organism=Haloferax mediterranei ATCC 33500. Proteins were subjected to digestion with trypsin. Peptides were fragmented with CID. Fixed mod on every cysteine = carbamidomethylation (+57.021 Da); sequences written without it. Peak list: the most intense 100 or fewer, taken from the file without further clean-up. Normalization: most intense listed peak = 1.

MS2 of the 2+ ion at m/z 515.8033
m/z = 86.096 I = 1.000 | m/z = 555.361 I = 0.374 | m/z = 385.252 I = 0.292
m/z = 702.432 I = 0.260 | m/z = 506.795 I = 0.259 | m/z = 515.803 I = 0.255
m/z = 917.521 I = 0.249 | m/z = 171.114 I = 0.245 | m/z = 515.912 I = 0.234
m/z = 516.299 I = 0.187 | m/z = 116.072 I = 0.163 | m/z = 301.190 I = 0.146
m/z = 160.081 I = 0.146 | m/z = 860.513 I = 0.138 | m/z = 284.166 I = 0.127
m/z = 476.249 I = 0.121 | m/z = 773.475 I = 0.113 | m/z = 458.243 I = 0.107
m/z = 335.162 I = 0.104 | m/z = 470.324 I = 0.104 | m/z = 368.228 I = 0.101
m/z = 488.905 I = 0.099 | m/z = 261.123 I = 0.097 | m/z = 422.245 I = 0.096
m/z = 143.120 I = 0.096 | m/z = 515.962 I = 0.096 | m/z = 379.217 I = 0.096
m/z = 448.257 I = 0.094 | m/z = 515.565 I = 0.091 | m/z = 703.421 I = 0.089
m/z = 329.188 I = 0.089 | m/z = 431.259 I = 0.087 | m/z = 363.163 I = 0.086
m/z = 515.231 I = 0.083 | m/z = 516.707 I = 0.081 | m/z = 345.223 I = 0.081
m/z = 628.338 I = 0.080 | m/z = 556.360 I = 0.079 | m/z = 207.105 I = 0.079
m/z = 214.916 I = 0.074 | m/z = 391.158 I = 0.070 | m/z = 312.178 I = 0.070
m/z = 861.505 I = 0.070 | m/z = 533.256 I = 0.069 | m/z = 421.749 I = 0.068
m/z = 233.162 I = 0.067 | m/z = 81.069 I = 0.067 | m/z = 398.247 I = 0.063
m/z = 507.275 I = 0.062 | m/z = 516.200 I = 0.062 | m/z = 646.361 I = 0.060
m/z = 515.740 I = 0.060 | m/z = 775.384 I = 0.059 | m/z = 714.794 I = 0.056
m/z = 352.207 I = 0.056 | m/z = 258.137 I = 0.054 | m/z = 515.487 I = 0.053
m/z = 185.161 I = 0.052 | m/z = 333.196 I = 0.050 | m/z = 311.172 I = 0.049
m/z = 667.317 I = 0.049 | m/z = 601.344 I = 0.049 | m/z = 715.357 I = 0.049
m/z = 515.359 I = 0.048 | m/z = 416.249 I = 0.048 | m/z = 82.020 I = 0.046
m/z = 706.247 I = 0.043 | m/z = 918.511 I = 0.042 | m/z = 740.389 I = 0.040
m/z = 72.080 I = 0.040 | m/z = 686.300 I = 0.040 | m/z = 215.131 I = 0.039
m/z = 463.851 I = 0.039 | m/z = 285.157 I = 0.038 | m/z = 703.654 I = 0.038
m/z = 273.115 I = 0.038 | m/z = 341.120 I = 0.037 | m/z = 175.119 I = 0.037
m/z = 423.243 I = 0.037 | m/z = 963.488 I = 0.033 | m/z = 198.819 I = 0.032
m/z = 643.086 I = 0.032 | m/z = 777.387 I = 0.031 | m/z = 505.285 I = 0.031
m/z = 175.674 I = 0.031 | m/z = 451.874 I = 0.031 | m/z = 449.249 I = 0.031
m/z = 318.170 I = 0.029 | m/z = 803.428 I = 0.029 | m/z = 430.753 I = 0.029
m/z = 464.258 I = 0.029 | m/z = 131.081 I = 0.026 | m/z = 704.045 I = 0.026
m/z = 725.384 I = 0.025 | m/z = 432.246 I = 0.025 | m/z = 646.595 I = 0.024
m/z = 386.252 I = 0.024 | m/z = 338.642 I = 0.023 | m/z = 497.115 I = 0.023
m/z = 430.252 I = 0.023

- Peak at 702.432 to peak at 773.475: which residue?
  A difference of 71.043 is observed; it matches alanine (A), residue mass 71.037.

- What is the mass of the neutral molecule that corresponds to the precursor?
  1029.592 Da, from (m/z − 1.00728) × 2.

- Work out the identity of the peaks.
  y1 175.119 | y3 385.252 | y5 555.361 | y6 702.432 | y7 773.475 | y8 860.513 | y8++ 430.753 | y9 917.521 | b2 171.114 | b4 329.188 | b5 476.249 | b7 646.361 | y3-NH3 368.228 | y8-H2O++ 421.749 | y8-NH3++ 422.245 | b4-H2O 311.172 | b5-H2O 458.243 | b7-H2O 628.338 | b8-H2O 725.384 | a2 143.120 | a4 301.190 | a5 448.257 | precursor-H2O++ 506.795 | immonium L/I 86.096 | y3 isotope 386.252 | y5 isotope 556.360

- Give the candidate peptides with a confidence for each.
  IGSAFGIPIR
Match probability: 99%

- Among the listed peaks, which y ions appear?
  y1, y3, y5, y6, y7, y8 and y9.

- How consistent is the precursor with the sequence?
  Error in ppm: -4.9 (calculated m/z 515.8058).